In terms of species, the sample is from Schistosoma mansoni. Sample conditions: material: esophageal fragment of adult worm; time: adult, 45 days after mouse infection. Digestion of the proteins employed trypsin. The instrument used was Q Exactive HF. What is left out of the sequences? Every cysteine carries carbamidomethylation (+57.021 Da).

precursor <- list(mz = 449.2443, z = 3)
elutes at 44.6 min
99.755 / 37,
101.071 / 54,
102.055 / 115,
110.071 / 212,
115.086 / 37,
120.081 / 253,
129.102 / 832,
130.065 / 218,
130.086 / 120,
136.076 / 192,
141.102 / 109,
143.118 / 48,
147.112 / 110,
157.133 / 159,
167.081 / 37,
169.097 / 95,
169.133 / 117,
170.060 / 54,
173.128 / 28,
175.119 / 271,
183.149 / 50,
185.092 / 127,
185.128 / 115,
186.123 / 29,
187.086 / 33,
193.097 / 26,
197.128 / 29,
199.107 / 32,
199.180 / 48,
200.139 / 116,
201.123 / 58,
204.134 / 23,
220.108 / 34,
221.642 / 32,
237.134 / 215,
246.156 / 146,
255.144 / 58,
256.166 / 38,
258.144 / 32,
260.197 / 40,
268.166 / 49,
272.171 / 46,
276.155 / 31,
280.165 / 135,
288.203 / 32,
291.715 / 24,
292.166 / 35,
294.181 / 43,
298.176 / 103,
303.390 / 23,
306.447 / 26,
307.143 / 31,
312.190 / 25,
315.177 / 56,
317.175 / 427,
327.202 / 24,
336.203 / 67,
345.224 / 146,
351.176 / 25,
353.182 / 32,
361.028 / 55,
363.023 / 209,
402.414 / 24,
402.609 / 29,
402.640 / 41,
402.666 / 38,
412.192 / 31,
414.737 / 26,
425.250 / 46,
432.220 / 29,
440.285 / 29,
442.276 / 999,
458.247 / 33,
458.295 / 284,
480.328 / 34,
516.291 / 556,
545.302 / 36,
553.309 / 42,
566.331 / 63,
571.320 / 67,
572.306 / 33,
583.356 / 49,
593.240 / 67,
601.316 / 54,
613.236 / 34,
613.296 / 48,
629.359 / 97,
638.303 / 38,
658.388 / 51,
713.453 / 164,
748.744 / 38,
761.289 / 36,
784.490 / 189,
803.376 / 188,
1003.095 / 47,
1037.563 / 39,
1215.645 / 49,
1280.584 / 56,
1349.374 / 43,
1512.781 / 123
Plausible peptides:
- YKPSIWEPVAR 99%
Formula: C64H96N16O16 | Calculated mass: 1344.7190 Da | Mass error: -5.9 ppm | Share of listed intensity explained: 25% | Bonds covered: 6 of 10 | Protein's organism: Schistosoma mansoni | Order taken from the database: Y1-K2, P3-W6
Fragment annotation: 175.119 is y1, 246.156 is y2, 345.224 is y3, 442.276 is y4, 221.642 is y4 2+, 571.320 is y5, 292.166 is b2, 425.250 is y4-NH3, 553.309 is y5-H2O, 572.306 is b5-NH3, 268.166 is internal PVA, 280.165 is internal PSI-H2O, 298.176 is internal PSI, 613.296 is internal PSIWE, 102.055 is Imm-E, 136.076 is Imm-Y